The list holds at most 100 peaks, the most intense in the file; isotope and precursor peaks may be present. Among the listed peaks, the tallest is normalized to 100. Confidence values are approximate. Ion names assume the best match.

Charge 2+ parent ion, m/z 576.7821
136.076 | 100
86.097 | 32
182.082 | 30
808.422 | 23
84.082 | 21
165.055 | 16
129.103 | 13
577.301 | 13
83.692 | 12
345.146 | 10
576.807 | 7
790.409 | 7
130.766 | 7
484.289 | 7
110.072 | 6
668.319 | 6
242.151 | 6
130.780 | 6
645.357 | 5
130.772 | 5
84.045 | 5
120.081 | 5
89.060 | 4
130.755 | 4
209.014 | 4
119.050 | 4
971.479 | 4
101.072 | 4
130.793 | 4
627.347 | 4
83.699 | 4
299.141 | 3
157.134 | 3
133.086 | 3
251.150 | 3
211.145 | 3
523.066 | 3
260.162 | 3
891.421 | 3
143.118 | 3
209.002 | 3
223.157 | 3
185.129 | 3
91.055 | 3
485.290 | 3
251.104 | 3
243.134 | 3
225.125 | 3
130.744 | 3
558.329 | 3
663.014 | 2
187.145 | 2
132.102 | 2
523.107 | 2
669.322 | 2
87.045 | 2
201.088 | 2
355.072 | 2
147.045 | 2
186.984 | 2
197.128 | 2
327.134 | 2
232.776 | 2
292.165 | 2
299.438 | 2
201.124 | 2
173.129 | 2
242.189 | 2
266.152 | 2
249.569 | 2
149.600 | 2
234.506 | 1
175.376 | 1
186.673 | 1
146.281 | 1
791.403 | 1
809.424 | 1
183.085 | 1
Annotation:
84.045,Q-NH3 immonium
84.082,K-NH3 immonium
86.097,L/I immonium
101.072,Q immonium
136.076,Y immonium
173.129,int(LS-CO)
182.082,y1
183.085,y1 isotope
201.124,int(LS)
242.151,int(QL)
251.104,int(SY)
327.134,y2-H2O
345.146,y2
558.329,b5
627.347,b6-H2O
645.357,b6
790.409,b7-H2O
808.422,b7
809.424,b7 isotope
971.479,b8
Candidate: KTSQLSYYY
Confidence: 99%
Elemental formula: C54H77N11O17; Calculated monoisotopic mass: 1151.5499 Da; Error: -0.2 ppm; Explained intensity: 54%; Protein: Arginyl-tRNA--protein transferase 1 (ATE1, O95260); Neutral mass: 1151.550 Da

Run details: The sample originates from Homo sapiens. About 98 million thawed leukemic blasts were snap-frozen. MHC class I peptides were immunopurified and analysed by label-free LC-MS/MS on a Q Exactive HF, mostly in two technical replicates per sample. Protease treatment was omitted before the peptides were measured. The instrument was Q Exactive HF.